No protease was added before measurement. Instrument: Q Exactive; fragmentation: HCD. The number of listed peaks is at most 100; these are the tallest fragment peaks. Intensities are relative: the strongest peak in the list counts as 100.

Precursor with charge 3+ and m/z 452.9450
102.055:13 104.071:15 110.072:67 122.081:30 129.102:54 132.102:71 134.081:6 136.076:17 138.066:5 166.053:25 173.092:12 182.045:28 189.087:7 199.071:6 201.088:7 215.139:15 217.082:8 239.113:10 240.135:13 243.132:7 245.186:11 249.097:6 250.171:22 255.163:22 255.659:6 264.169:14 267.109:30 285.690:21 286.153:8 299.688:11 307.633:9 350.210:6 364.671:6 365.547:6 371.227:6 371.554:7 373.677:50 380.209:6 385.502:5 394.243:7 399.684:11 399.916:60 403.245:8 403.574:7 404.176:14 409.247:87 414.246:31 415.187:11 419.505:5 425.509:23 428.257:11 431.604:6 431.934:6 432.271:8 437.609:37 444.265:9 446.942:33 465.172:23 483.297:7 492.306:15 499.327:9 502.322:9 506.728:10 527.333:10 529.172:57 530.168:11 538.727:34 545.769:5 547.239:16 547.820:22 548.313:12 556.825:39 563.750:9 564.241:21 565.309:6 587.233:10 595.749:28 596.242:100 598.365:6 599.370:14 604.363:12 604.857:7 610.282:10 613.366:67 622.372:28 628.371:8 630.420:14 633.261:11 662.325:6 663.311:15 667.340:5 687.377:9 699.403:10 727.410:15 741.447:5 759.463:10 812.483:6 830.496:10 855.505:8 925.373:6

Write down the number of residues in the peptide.
11 residues in total.

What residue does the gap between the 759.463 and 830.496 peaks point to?
The difference is 71.033, which corresponds to alanine (A), residue mass 71.037.

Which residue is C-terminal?
L/I, that is, leucine or isoleucine.

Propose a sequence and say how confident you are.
{"REKLAEKKELL": "99%"}

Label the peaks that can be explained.
132.102 is y1, 613.366 is b10²⁺, 556.825 is b9²⁺, 446.942 is p-H2O³⁺, 414.246 is b3, 547.820 is b9-H2O²⁺, 255.163 is b4-H2O²⁺, 727.410 is b6, 492.306 is b8²⁺, 264.169 is b4²⁺, 630.420 is y5, 102.055 is immonium E, 548.313 is b9-NH3²⁺, 604.363 is b10-H2O²⁺, 299.688 is b5²⁺, 428.257 is b7²⁺, 245.186 is y2, 759.463 is y6, 527.333 is b4, 830.496 is y7, 499.327 is internal KKEL, 502.322 is y4, 855.505 is b7, 286.153 is b2, 483.297 is b8-H2O²⁺, 604.857 is b10-NH3²⁺, 598.365 is b5, 371.227 is y6-H2O²⁺, 255.659 is b4-NH3²⁺, 812.483 is y7-H2O, 741.447 is y6-H2O